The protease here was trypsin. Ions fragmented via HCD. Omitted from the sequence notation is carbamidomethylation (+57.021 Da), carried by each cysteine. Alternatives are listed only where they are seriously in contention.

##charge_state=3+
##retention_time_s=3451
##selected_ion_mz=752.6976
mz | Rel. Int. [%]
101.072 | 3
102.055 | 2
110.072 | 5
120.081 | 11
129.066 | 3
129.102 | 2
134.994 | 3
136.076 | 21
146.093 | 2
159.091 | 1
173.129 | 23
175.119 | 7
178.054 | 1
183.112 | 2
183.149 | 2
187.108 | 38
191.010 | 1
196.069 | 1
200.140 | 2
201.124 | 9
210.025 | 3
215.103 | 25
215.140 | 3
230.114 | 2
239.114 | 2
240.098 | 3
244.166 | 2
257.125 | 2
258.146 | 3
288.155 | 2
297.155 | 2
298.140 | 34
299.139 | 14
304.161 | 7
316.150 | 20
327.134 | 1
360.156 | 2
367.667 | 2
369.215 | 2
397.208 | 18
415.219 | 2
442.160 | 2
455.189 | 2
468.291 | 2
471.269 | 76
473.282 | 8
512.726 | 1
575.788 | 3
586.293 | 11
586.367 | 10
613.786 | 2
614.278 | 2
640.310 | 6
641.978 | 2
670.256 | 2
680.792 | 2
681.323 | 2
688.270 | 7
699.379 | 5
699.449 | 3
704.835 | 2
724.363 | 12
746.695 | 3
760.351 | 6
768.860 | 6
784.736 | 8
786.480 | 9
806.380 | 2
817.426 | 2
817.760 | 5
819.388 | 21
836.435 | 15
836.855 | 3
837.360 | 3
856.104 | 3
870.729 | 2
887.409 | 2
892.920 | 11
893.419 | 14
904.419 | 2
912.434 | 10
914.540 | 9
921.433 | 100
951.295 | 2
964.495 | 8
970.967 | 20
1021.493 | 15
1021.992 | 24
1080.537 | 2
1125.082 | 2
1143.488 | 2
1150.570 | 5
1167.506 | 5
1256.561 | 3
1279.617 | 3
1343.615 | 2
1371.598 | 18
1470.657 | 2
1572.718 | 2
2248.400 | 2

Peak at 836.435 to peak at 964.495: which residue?
gap=128.060; residue=glutamine (Q); residue mass=128.059

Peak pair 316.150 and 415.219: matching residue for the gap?
Subtraction gives 99.069, which matches the residue mass of valine (V) (99.068).

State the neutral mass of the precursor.
2255.071 Da, which is the difference m/z − 1.00728 multiplied by 3.

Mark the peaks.
175.119: y(1)+ | 471.269: y(4)+ | 586.293: y(5)+ | 699.379: y(6)+ | 836.435: y(7)+ | 964.495: y(8)+ | 1150.570: y(9)+ | 575.788: y(9)++ | 1279.617: y(10)+ | 640.310: y(10)++ | 704.835: y(11)++ | 768.860: y(12)++ | 819.388: y(13)++ | 892.920: y(14)++ | 921.433: y(15)++ | 970.967: y(16)++ | 1021.493: y(17)++ | 215.103: b(2)+ | 316.150: b(3)+ | 415.219: b(4)+ | 760.351: y(12)-NH3++ | 912.434: y(15)-H2O++ | 298.140: b(3)-H2O+ | 397.208: b(4)-H2O+ | 187.108: a(2)+ | 288.155: a(3)+ | 746.695: parent-H2O+++ | 173.129: internal VT-CO | 183.112: internal VT-H2O | 201.124: internal VT | 230.114: internal TQ | 258.146: internal TVG | 297.155: internal PAQ | 101.072: imm. Q | 102.055: imm. E | 110.072: imm. H | 120.081: imm. F | 159.091: imm. W | 893.419: y(14)++ M+1 | 1021.992: y(17)++ M+1

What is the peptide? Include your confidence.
{"DVTVGFTQEEWQHLDPAQR": "99%"}

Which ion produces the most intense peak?
The m/z 921.433 peak is y(15)++, meaning the last 15 residues (GFTQEEWQHLDPAQR), charge 2+.

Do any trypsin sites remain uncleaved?
Missed cleavages: none.

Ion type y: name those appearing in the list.
y1, y4, y5, y6, y7, y8, y9, y10, y11, y12, y13, y14, y15, y16 and y17.